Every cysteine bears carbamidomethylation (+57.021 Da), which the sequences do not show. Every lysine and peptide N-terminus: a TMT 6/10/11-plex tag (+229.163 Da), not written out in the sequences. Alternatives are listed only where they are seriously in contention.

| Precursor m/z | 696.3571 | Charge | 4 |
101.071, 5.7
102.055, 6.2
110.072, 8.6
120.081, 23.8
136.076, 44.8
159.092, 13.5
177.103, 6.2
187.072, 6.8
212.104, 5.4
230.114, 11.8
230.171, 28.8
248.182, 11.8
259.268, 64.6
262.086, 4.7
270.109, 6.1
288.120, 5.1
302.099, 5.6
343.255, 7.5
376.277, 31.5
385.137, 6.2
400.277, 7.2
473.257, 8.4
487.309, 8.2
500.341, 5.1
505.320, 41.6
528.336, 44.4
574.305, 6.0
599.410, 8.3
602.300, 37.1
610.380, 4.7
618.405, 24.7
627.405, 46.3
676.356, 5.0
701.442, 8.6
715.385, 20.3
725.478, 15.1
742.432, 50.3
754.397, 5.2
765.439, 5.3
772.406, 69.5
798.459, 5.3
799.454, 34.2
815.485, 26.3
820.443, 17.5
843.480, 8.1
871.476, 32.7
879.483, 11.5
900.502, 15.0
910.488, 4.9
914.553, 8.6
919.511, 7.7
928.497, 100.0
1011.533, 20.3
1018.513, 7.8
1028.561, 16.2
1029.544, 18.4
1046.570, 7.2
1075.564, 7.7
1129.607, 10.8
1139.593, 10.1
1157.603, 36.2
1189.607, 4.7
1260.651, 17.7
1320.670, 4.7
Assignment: NEEIGVGFNAATGEWVNM(ox)IEK, near certain
PTMs: oxidation on M18; Error: -2.0 ppm; Intensity explained: 53%; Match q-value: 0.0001; Source protein: Chaperonin GroEL (groEL, P28598); Residues: 468-488; Species: Bacillus subtilis
Peak identities:
- imm. E, 102.055
- imm. F, 120.081
- imm. W, 159.092
- int(GE), 187.072
- int(ATG-H2O), 212.104
- int(ATG), 230.114
- cleaved tag, 230.171
- int(NM(ox)), 262.086
- int(TGE-H2O), 270.109
- int(TGE), 288.120
- y1, 376.277
- b2, 473.257
- y2-H2O, 487.309
- y2, 505.320
- a3, 574.305
- b3, 602.300
- y3, 618.405
- y4-CH4SO, 701.442
- b4, 715.385
- b5-H2O, 754.397
- y4, 765.439
- b5, 772.406
- y5-CH4SO, 815.485
- a6, 843.480
- b6, 871.476
- y5, 879.483
- a7, 900.502
- b7-H2O, 910.488
- y6-CH4SO, 914.553
- b7, 928.497
- b8, 1075.564
- b9, 1189.607
- b10, 1260.651

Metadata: The sample is from Bacillus subtilis PY79. The sample: strain: PY79; material: mature spores; extract: high pH reversed-phase peptide fraction; fraction: 4. Cleavage enzyme: trypsin. Instrument used: Orbitrap Fusion.